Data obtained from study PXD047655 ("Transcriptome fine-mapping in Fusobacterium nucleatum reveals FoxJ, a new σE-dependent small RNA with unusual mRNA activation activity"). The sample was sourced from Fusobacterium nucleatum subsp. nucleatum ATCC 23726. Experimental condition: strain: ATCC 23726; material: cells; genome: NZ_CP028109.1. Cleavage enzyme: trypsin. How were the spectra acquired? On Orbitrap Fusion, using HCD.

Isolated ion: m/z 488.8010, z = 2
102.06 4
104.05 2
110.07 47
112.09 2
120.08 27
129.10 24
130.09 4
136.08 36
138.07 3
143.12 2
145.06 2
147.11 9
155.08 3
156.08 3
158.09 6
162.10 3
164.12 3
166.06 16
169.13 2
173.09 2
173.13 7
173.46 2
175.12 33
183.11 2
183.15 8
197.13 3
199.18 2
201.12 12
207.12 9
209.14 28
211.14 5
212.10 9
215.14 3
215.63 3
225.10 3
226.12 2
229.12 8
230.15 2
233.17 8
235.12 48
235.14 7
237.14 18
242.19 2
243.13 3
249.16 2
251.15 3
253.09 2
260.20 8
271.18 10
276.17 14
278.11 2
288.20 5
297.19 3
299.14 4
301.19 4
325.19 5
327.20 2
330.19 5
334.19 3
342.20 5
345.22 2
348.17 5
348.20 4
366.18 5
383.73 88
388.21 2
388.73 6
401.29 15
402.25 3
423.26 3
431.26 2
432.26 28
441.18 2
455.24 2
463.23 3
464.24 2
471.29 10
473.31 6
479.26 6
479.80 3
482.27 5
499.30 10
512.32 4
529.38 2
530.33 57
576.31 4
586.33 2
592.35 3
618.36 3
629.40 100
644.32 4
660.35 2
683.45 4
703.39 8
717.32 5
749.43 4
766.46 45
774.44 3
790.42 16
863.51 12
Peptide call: IPHVEIIR (prob. 99%)
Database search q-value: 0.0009 | Source protein: L-lysine 2,3-aminomutase (kamA, Q8RHX4) | Location: 193-200 | Taxon: Fusobacterium nucleatum | Peptide ends: one end was not made by the enzyme
Peak assignments: 102.06 [imm E], 110.07 [imm H], 112.09 [imm R-NH3], 158.09 [y1-NH3], 175.12 [y1], 183.15 [a2], 201.12 [internal VE-CO], 207.12 [internal PH-CO], 209.14 [internal HV-CO], 211.14 [b2], 215.14 [internal EI-CO], 229.12 [internal VE], 235.12 [internal PH], 237.14 [internal HV], 243.13 [internal EI], 271.18 [y2-NH3], 288.20 [y2], 330.19 [b3-H2O], 334.19 [internal PHV], 342.20 [internal VEI], 348.17 [internal HVE-H2O], 348.20 [b3], 366.18 [internal HVE], 383.73 [y6²⁺], 401.29 [y3], 423.26 [y7-H2O²⁺], 432.26 [y7²⁺], 463.23 [internal PHVE], 479.26 [internal HVEI], 479.80 [prec-H2O²⁺], 512.32 [y4-H2O], 530.33 [y4], 576.31 [b5], 629.40 [y5], 749.43 [y6-NH3], 766.46 [y6], 863.51 [y7]